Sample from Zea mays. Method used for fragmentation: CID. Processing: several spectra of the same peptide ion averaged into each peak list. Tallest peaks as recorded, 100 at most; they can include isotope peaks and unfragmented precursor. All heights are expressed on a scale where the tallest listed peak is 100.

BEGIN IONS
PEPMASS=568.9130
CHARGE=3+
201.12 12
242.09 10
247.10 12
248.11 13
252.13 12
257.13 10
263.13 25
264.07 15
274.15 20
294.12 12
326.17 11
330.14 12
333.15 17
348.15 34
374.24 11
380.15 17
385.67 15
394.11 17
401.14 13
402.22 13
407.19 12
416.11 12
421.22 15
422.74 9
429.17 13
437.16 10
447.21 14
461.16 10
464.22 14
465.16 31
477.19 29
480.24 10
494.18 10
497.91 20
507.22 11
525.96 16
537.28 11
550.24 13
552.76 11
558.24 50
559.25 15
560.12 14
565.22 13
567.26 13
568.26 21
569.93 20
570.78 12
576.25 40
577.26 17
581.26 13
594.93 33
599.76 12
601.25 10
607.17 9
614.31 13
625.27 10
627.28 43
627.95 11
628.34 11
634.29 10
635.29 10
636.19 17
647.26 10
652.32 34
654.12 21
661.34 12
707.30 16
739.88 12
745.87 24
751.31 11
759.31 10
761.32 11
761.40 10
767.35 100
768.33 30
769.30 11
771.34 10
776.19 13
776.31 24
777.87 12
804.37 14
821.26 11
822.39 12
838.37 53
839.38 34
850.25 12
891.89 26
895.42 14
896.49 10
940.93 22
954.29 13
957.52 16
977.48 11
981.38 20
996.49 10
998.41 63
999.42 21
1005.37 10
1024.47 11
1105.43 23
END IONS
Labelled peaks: 330.14 is b3-H2O, 348.15 is b3, 374.24 is y3, 394.11 is int(DDY), 447.21 is b4, 465.16 is int(ADDY), 507.22 is int(FVEM), 537.28 is y4, 558.24 is b5-H2O, 559.25 is b5-H2O iso1, 565.22 is y9++, 576.25 is b5, 577.26 is b5 iso1, 634.29 is y5-H2O, 652.32 is y5, 707.30 is b6, 767.35 is y6, 838.37 is y7, 839.38 is y7 iso1, 981.38 is y8-NH3, 998.41 is y8, 999.42 is y8 iso1
Putative peptide: EAFVEMC(cam)ADDYVQK
Probability correct: 99%
PTMs: carbamidomethylation on C7; Formula: C73H109N17O26S2; Calculated monoisotopic mass: 1703.7171 Da; Intensity explained: 35%; Bonds covered: 9 of 13; Residues the ladder does not order: E1-F3, V12-K14